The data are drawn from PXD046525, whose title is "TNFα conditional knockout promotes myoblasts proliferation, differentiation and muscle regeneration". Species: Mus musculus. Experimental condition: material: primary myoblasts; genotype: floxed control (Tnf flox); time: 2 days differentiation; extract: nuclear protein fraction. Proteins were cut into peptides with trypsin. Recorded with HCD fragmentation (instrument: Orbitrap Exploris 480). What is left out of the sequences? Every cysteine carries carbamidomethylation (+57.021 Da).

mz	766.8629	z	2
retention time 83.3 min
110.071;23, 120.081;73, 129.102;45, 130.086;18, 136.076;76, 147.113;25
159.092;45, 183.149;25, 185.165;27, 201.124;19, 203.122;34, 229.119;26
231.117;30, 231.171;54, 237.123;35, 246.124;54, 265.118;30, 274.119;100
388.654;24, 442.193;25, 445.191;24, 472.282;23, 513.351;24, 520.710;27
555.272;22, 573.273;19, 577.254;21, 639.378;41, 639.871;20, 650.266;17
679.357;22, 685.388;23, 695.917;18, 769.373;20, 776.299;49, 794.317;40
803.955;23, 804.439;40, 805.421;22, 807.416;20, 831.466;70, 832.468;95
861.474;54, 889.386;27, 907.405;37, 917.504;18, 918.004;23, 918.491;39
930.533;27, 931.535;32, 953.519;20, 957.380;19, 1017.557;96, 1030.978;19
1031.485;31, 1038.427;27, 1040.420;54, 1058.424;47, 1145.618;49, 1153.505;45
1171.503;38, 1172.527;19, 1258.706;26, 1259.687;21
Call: YTPCGAGSYTIMVL (confidence 0.99)
Mods: only the fixed ones | Monoisotopic mass: 1531.7051 Da | Precursor error: +4.0 ppm | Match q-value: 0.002 | Taxon: Mus musculus | Termini: one end was not made by the enzyme | Stretches of unproven order: Y1-T2, P3-A6, G7-S8, V13-L14
Interpreted peaks:
* 231.17 = y2+
* 265.12 = b2+
* 650.27 = b6+
* 794.32 = b8+
* 957.38 = b9+
* 1058.42 = b10+
* 1171.50 = b11+
* 776.30 = b8-H2O+
* 1040.42 = b10-H2O+
* 1153.51 = b11-H2O+
* 237.12 = a2+
* 136.08 = Imm-Y